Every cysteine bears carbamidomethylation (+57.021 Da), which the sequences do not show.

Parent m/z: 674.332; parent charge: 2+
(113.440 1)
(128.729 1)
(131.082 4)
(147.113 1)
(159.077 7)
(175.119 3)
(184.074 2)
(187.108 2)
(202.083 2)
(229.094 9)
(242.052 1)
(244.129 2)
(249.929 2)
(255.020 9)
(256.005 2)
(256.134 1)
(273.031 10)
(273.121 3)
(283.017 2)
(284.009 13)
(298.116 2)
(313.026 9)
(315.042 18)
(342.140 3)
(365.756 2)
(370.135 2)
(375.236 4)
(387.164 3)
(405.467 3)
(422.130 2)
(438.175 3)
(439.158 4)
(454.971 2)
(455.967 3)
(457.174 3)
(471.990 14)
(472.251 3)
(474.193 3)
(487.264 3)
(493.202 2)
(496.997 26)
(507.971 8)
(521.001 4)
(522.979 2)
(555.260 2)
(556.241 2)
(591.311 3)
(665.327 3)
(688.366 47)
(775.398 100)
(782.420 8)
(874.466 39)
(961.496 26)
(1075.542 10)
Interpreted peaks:
- 175.119: y1 +R
- 375.236: y3 +SL
- 591.311: y5 +SE
- 688.366: y6 +P
- 775.398: y7 +S
- 874.466: y8 +V
- 961.496: y9 +S
- 1075.542: y10 +N
- 159.077: b2 +SA
- 273.121: b3 +N
- 387.164: b4 +N
- 474.193: b5 +S
- 472.251: y9-H2O²⁺
- 370.135: b4-NH3
- 457.174: b5-NH3
- 555.260: b6-H2O
- 556.241: b6-NH3
- 131.082: a2
- 665.327: precursor-H2O²⁺
- 184.074: NS-H2O internal
- 187.108: SV internal
- 202.083: NS internal
- 229.094: NN internal
Peptide call: SANNSVSPSESLR
P(correct): 0.99
Elemental formula: C53H90N18O23
Intensity explained: 63%
Protein: Transducin-like enhancer protein 3 (TLE3, Q04726)
Protein's organism: Homo sapiens
Residues whose order the peaks leave open: S1-A2, S9-E10, S11-L12

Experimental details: The sample was taken from Homo sapiens. Ion dissociation was performed by HCD.